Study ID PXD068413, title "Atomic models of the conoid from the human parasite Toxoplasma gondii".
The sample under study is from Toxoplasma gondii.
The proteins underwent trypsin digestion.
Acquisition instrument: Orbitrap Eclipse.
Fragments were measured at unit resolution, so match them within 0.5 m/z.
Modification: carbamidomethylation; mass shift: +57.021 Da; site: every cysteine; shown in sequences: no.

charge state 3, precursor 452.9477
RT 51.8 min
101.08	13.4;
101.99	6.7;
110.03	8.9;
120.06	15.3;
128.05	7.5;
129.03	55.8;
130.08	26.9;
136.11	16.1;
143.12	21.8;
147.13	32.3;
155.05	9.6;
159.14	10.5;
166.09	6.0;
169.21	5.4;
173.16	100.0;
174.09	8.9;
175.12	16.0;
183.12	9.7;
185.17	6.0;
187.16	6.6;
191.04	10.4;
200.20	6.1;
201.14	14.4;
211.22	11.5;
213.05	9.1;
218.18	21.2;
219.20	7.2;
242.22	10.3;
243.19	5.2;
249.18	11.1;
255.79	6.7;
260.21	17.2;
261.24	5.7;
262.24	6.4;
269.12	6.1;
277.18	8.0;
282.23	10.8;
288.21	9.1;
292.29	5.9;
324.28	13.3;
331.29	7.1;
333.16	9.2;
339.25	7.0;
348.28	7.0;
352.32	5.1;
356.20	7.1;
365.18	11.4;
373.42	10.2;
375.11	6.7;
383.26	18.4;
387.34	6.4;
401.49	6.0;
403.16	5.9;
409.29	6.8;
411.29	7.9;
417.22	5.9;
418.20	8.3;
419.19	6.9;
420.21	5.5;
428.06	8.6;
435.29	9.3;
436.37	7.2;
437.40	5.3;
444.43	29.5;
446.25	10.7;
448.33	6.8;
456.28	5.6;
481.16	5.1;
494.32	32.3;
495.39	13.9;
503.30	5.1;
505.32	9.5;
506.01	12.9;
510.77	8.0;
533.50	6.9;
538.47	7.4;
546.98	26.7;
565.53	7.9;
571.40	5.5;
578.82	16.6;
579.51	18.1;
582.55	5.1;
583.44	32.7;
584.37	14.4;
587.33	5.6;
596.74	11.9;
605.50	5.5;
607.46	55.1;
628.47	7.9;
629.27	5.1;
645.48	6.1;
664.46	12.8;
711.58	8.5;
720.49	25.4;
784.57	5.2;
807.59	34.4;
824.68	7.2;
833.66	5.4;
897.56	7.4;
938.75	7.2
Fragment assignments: 147.13 -> y1, 260.21 -> y2, 373.42 -> y3, 583.44 -> y5, 711.58 -> y6, 824.68 -> y7, 938.75 -> y8, 578.82 -> y10²⁺, 201.14 -> b2, 348.28 -> b3, 129.03 -> y1-H2O, 242.22 -> y2-H2O, 183.12 -> b2-H2O, 173.16 -> a2, 505.32 -> y9²⁺ or a5, 584.37 -> y5 13C
Top candidate: TVM(+15.99)ANLKPLILK
Estimated confidence: 99%
Calculated monoisotopic mass: 1355.8210 Da; Precursor error: +0.2 ppm; Backbone bonds with an ion: 9 of 11; From protein: Myosin H (TGME49_243250, A0A125YQD4); Protein's organism: Toxoplasma gondii; Order taken from the database: T1-V2, P8-L9